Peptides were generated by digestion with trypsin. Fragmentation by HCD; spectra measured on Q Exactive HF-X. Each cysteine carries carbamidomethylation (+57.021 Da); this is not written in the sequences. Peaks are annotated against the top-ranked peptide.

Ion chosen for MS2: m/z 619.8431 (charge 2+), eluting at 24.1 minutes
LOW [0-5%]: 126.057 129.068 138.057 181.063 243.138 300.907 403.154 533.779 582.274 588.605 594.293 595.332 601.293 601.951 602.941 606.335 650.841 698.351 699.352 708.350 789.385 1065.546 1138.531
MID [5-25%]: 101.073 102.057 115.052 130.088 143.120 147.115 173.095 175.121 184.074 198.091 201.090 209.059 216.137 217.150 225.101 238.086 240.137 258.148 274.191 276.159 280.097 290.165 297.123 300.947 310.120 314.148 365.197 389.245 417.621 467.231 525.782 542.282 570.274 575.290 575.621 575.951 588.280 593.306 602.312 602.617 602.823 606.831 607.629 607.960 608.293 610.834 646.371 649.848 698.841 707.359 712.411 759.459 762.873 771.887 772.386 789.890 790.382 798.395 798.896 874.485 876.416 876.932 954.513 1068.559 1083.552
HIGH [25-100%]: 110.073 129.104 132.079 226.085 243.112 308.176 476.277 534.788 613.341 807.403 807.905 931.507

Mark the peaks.
y9++ 534.788 | y8 931.507 | imm. H 110.073 | b3 308.176 | b3-H2O 290.165 | y6 759.459 | y1 175.121 | y7 874.485 | y5 646.371 | a2 143.120 | y9 1068.559 | b4 365.197 | b6 593.306 | y9-H2O++ 525.782 | imm. Q 101.073 | p-H2O++ 610.834 | internal HGD 310.120

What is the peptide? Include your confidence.
GIHGDLSQQKR
Reliability: 99%
Competing matches: none found

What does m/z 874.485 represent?
The m/z 874.485 peak is y7, meaning the last 7 residues (DLSQQKR), charge 1+.

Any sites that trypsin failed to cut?
It contains 1, located after K10.

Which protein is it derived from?
DEAD-box ATP-dependent RNA helicase CshA (cshA, A0AAW8RAM1, Carnobacterium divergens), residues 273 to 283; the same sequence is also encoded elsewhere (other genes: 1).

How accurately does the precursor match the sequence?
Theory gives m/z 619.8336; the error is then +15.3 ppm.